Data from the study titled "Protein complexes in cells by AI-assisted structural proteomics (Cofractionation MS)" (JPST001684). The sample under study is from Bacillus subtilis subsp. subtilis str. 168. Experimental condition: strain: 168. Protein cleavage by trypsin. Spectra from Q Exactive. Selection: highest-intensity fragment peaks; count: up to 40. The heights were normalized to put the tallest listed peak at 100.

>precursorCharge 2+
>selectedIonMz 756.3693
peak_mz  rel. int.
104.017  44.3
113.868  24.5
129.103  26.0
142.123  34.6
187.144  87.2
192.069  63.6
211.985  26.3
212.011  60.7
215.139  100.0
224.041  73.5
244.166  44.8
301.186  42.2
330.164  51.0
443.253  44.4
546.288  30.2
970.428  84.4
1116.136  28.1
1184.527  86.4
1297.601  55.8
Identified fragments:
129.103	y1-H2O
187.144	a2
215.139	b2
244.166	y2
301.186	y3
330.164	int TLD
443.253	b4
546.288	y6
970.428	y9
1184.527	y11
1297.601	y12
Peptide matches:
  LTLDVWTDGSTGPK, carrying a sodium ion in place of a proton (+21.982 Da) at an undetermined site: 90%
Protein: DNA-directed RNA polymerase subunit alpha (rpoA, P20429)
Residues: 194-207